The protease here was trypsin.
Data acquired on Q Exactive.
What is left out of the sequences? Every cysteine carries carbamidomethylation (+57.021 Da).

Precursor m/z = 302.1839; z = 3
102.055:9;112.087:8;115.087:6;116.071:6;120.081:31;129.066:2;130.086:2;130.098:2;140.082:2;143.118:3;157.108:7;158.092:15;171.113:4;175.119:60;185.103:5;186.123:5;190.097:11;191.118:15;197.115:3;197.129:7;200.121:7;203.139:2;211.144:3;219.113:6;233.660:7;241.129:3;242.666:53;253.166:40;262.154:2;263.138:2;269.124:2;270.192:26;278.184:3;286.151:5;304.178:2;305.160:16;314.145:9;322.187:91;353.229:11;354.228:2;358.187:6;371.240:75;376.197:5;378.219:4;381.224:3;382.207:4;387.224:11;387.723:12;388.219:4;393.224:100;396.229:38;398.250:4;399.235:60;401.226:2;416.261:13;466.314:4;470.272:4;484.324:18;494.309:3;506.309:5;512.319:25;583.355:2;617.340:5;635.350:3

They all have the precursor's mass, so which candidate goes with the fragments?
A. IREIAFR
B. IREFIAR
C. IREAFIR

Chosen: A (IREIAFR).

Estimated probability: 99%
Marked peaks:
y(1): 175.119
y(2): 322.187
y(3): 393.224
y(3)++: 197.115
y(4): 506.309
y(5): 635.350
y(6)++: 396.229
b(2): 270.192
b(3): 399.235
b(3)++: 200.121
b(4): 512.319
b(5): 583.355
y(1)-H2O: 157.108
y(1)-NH3: 158.092
y(2)-H2O: 304.178
y(2)-NH3: 305.160
y(3)-NH3: 376.197
y(5)-H2O: 617.340
y(6)-H2O++: 387.224
b(2)-NH3: 253.166
b(3)-H2O: 381.224
b(3)-NH3: 382.207
b(3)-H2O++: 191.118
b(4)-H2O: 494.309
a(3): 371.240
a(4): 484.324
internal-AF: 219.113
internal-RE: 286.151
internal-REIA: 470.272
imm. E: 102.055
imm. R-NH3: 112.087
imm. F: 120.081